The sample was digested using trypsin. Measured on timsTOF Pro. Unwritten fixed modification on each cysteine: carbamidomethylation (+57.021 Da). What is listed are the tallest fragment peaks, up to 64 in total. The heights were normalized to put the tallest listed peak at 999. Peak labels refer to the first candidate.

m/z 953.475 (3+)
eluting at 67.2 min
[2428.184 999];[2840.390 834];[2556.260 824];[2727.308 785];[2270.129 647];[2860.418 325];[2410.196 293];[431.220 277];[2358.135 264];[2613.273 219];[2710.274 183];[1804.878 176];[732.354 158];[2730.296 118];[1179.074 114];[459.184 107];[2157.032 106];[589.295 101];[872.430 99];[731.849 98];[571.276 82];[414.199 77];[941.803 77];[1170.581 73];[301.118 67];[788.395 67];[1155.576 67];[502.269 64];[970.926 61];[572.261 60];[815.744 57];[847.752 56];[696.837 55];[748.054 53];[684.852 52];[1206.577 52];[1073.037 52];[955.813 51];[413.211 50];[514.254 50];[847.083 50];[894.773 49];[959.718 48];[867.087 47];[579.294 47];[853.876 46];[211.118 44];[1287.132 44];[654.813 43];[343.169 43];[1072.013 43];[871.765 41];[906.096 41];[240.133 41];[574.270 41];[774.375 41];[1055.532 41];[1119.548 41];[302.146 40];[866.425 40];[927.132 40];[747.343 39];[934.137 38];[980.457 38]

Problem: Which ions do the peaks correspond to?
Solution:
* 431.220 = y(4)
* 502.269 = y(5) +A
* 589.295 = y(6) +S
* 1155.576 = y(11)
* 1073.037 = y(20)(2+)
* 1287.132 = y(24)(2+)
* 1119.548 = b(9)
* 731.849 = b(13)(2+)
* 788.395 = b(14)(2+) +L
* 1804.878 = b(16) +QT
* 2157.032 = b(19) +THN
* 2270.129 = b(20) +L
* 1179.074 = b(21)(2+) +S
* 2428.184 = b(22) +A
* 2556.260 = b(23) +Q
* 2613.273 = b(24) +G
* 2727.308 = b(25) +N
* 413.211 = y(4)-H2O
* 414.199 = y(4)-NH3
* 571.276 = y(6)-H2O
* 572.261 = y(6)-NH3
* 1170.581 = b(21)-NH3(2+)
* 2410.196 = b(22)-H2O
* 2710.274 = b(25)-NH3
* 732.354 = b(13)(2+) M+1

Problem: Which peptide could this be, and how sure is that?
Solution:
- VWDANKELYASNALQTTHNLSAQGNL	firm, 98%

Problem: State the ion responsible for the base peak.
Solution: m/z 2428.184: b(22), the first 22 residues (VWDANKELYASNALQTTHNLSA), charge 1+.

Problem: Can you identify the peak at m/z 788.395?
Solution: At m/z 788.395 the ion is b(14)(2+), which denotes the first 14 residues (VWDANKELYASNAL), charge 2+.

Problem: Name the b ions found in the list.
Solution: b9, b13, b14, b16, b19, b20, b21, b22, b23, b24 and b25.

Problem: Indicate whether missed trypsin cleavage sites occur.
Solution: 1 missed: after K6.